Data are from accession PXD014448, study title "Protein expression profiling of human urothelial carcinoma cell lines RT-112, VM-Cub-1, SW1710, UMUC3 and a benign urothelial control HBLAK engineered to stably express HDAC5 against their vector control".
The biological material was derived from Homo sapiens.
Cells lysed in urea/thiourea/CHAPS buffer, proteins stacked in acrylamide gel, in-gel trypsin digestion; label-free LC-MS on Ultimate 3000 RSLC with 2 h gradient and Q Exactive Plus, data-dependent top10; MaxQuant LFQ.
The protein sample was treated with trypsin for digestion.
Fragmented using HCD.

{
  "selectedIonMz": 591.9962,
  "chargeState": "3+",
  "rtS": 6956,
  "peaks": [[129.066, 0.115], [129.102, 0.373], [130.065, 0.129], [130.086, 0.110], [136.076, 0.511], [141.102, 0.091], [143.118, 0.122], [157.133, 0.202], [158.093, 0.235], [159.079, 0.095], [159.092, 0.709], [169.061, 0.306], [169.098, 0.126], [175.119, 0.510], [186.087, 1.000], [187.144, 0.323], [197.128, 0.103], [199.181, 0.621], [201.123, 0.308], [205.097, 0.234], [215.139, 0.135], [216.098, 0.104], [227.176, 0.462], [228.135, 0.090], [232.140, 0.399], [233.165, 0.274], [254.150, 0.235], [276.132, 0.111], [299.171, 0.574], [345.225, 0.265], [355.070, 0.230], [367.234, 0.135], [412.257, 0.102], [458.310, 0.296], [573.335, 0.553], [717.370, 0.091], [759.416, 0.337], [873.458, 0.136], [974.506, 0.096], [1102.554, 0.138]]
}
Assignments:
ion	m/z
y1	175.119
y2	232.140
y3	345.225
y4	458.310
y5	573.335
y6	759.416
y7	873.458
y8	974.506
y10	1102.554
b2	186.087
b3	299.171
b4	412.257
b2-NH3	169.061
a2	158.093
int GA	129.066
int LL-CO	199.181
int FG	205.097
int TN	216.098
int LL	227.176
int FGA	276.132
imm(W)	159.092
Likeliest peptide: GQLLIFGATNWDLIGR
ID confidence: 99%
Modified residues: none; Elemental formula: C82H128N22O22; Theoretical neutral mass: 1772.9574 Da; Bond coverage: 12 of 15; Protein: Protein RCC2 (RCC2, Q9P258); Organism: Homo sapiens; Order not fixed by the main ion series: G1-Q2, I5-F6, G7-A8